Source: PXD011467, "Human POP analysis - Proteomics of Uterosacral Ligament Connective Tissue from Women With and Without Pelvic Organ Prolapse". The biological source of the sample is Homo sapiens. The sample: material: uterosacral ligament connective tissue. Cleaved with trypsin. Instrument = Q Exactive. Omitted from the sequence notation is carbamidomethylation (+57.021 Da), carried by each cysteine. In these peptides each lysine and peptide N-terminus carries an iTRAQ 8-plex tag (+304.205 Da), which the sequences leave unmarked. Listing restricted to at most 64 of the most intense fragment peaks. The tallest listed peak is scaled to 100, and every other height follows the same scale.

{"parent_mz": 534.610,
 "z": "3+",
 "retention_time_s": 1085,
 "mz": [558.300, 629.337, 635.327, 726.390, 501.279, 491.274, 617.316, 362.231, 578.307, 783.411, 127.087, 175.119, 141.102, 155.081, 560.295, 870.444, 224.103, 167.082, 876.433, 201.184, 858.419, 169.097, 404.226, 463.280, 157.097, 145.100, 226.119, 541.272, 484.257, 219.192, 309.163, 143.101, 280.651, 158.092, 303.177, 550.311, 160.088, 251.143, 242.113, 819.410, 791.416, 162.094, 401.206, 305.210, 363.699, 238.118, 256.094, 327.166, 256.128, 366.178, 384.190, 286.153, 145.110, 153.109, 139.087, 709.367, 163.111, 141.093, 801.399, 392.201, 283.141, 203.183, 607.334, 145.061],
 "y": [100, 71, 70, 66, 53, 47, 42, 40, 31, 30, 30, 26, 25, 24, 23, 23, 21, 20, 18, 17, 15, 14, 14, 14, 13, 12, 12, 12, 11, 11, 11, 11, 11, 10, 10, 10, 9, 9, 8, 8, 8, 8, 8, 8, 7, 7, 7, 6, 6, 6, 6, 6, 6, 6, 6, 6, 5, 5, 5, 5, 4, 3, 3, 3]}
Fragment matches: int. GP-28 = 127.09 | int. PA-28 = 141.10 | int. SG = 145.06 | int. GP = 155.08 | y1-17 = 158.09 | int. PA = 169.10 | y1 = 175.12 | int. SGP-18 = 224.10 | int. GPA = 226.12 | int. GPT-18 = 238.12 | int. SGP = 242.11 | y5^2 = 251.14 | int. GPT = 256.13 | int. GPAG = 283.14 | y3-17 = 286.15 | y3 = 303.18 | int. AGPT = 327.17 | b1 = 362.23 | y8^2 = 363.70 | y4 = 404.23 | a2 = 463.28 | y11^2 = 484.26 | b2 = 491.27 | y5 = 501.28 | y6-17 = 541.27 | a3 = 550.31 | y6 = 558.30 | b3-18 = 560.30 | b3 = 578.31 | a4 = 607.33 | b4-18 = 617.32 | y7 = 629.34 | b4 = 635.33 | y8-17 = 709.37 | y8 = 726.39 | y9 = 783.41 | a6 = 791.42 | b6-18 = 801.40 | b6 = 819.41 | b7-18 = 858.42 | y10 = 870.44 | b7 = 876.43
Top candidate: GESGPSGPAGPTGAR (confidence 0.99)
Elemental formula: C59[13C]7H108N21[15N]O24
Matched intensity: 83%
Cleavages seen: 13 of 14
From protein: Collagen alpha-1(I) chain (COL1A1, P02452)
Residues: 782-796
Stretches of unproven order: G13-A14